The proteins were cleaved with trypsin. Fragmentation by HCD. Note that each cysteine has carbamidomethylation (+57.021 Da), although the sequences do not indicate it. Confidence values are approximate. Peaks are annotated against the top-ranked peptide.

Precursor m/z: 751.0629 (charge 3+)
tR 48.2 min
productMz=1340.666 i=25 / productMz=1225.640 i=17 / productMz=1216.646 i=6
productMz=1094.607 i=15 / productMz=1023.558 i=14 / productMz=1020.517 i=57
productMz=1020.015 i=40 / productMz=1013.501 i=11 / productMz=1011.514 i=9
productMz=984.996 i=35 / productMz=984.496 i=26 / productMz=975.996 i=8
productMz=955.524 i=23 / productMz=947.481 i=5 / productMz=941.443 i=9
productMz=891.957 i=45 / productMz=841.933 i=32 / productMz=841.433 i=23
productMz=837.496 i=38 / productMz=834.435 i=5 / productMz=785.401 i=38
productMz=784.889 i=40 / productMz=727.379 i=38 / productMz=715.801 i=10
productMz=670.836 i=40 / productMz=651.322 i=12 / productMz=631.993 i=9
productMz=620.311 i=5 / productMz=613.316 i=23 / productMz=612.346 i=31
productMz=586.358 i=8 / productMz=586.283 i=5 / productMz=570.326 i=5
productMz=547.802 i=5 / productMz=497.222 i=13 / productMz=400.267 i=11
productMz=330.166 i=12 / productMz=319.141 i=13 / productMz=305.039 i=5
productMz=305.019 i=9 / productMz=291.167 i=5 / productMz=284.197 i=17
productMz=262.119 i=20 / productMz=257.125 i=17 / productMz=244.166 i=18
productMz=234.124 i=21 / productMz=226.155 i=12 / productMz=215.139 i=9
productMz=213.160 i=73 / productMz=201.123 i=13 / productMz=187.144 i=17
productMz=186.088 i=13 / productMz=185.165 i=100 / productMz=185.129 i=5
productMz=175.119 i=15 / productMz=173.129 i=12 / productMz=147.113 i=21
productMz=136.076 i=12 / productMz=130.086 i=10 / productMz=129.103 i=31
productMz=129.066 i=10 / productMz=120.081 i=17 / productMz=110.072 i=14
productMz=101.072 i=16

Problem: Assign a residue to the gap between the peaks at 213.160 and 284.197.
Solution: The difference is 71.037, which corresponds to alanine (A), residue mass 71.037.

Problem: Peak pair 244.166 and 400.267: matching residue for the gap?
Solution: The residue matching the gap of 156.101 is arginine (R), residue mass 156.101.

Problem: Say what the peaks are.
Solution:
| m/z | ion |
|---|---|
| 101.072 | imm Q |
| 129.066 | int AG |
| 129.103 | y1-18 |
| 130.086 | y1-17 |
| 147.113 | y1 |
| 185.129 | int LA |
| 185.165 | a2 |
| 186.088 | int GQ |
| 187.144 | int TL-28 |
| 213.160 | b2 |
| 215.139 | int TL |
| 226.155 | y2-18 |
| 244.166 | y2 |
| 257.125 | int AGQ |
| 284.197 | b3 |
| 330.166 | int TLD |
| 400.267 | y3 |
| 547.802 | y10^2 |
| 570.326 | b6 |
| 612.346 | y5 |
| 613.316 | y11^2 |
| 670.836 | y12^2 |
| 727.379 | y13^2 |
| 784.889 | y14^2 |
| 837.496 | y7 |
| 841.433 | y15^2 |
| 841.933 | y15^2 M+1 |
| 891.957 | y16^2 |
| 947.481 | y17-17^2 |
| 984.496 | y18^2 |
| 984.996 | y18^2 M+1 |
| 1020.015 | y19^2 |
| 1020.517 | y19^2 M+1 |
| 1023.558 | y9 |
| 1225.640 | y11 |
| 1340.666 | y12 |

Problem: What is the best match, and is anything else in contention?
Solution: VLAGQTLDIN[Deamidated]MAGEPKPDRPK, probability 99%

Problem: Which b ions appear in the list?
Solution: b2, b3 and b6.

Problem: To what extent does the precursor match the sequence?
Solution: The theoretical m/z is 751.0632, which gives an error of -0.4 ppm.

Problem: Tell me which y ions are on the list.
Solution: y1, y2, y3, y5, y7, y9, y10, y11, y12, y13, y14, y15, y16, y18 and y19.